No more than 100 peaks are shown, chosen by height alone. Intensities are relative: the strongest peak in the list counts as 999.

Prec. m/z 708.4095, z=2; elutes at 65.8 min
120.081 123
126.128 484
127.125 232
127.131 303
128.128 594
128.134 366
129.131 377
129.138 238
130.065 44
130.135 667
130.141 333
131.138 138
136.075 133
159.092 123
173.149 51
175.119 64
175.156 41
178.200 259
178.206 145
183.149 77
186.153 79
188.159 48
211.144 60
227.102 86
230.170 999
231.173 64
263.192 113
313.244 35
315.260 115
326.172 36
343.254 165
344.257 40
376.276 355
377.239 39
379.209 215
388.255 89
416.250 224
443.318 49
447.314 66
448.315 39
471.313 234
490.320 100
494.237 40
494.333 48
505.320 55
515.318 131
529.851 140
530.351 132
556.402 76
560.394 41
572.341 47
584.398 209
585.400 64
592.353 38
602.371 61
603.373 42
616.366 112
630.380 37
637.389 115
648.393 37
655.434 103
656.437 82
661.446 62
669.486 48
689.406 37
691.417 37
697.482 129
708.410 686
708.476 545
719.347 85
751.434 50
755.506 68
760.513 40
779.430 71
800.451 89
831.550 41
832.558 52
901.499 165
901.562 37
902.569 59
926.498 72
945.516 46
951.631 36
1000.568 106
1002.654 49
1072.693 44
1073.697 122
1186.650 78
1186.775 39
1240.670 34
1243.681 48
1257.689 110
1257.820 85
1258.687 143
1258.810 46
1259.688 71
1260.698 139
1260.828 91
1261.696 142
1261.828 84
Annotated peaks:
376.276,y1
490.320,y2
637.389,y3
800.451,y4
901.499,y5
1000.568,y6
416.250,b1
515.318,b2
616.366,b3
779.430,b4
926.498,b5
388.255,a1
751.434,a4
708.410,prec²⁺
120.081,imm(F)
136.075,imm(Y)
159.092,imm(W)
230.170,cleaved tag
126.128,tag reporter
127.125,tag reporter
127.131,tag reporter
128.128,tag reporter
128.134,tag reporter
129.131,tag reporter
129.138,tag reporter
130.135,tag reporter
130.141,tag reporter
131.138,tag reporter
231.173,cleaved tag M+1
Likeliest peptide: [TMT6plex]-WVTYFNK[TMT6plex] [secure]
PTMs: a TMT 6/10/11-plex tag on the N-terminus and a TMT 6/10/11-plex tag on K7
Molecular formula: C64[13C]8H104N12[15N]2O15
Mass error: +2.1 ppm
Explained intensity: 56%
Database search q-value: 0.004
Neutral mass: 1414.804 Da
Order not shown by the fragments: none

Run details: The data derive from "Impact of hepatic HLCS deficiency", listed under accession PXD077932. Sample organism: Mus musculus. Recorded for this sample: run type: fraction series; material: liver; genotype: Hlcs floxed; time: 24 h fasted; tmt mix: eGFP-injected control and iCre-injected Hlcs liver knockout; fraction: 24. Protein digestion was performed with trypsin. The peptide ions were fragmented by HCD; the mass spectrometer was Orbitrap Fusion Lumos.